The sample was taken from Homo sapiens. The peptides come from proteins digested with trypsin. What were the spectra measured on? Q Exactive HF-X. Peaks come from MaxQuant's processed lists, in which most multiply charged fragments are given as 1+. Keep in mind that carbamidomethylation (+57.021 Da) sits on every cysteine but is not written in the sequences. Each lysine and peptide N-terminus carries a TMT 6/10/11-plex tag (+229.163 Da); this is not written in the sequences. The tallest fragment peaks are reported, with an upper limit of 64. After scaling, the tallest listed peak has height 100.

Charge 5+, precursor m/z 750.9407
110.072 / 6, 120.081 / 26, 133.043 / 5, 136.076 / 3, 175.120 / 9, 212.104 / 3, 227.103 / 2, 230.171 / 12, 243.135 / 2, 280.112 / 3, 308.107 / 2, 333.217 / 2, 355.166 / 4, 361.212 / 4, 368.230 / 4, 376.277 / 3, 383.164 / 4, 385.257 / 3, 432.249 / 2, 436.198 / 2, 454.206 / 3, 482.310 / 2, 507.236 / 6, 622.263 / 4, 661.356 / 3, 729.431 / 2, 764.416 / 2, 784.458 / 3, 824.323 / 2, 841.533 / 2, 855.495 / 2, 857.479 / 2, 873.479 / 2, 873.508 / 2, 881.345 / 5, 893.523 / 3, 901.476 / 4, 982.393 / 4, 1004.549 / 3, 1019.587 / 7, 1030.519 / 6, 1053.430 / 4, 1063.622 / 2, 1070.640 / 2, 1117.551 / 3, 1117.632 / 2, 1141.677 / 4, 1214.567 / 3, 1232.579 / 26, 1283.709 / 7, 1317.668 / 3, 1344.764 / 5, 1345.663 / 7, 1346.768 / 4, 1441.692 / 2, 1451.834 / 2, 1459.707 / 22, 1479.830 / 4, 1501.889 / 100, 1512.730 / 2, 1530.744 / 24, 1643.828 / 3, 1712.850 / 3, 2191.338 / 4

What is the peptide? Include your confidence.
1. QTFTGHESDINAICFFPNGNAFATGSDDATCR (99%)

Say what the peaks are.
110.072 is imm. H; 120.081 is imm. F; 133.043 is imm. C(cam); 175.120 is y1; 212.104 is internal PN; 230.171 is cleaved tag; 280.112 is internal CF-CO; 308.107 is internal CF; 436.198 is y3; 454.206 is internal PNGNA; 507.236 is y4; 622.263 is y5; 764.416 is b5; 824.323 is y7; 873.479 is a6; 881.345 is y8; 901.476 is b6; 982.393 is y9; 1030.519 is b7; 1053.430 is y10; 1117.551 is b8; 1214.567 is b9-H2O; 1232.579 is b9; 1317.668 is a10; 1345.663 is b10; 1441.692 is b11-H2O; 1459.707 is b11; 1512.730 is b12-H2O; 1530.744 is b12; 1643.828 is b13

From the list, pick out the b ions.
b5, b6, b7, b8, b9, b10, b11, b12 and b13.

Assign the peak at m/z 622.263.
mz=622.263; ion=y5; description=the last 5 residues (DATCR), charge 1+

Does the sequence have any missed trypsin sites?
None were missed.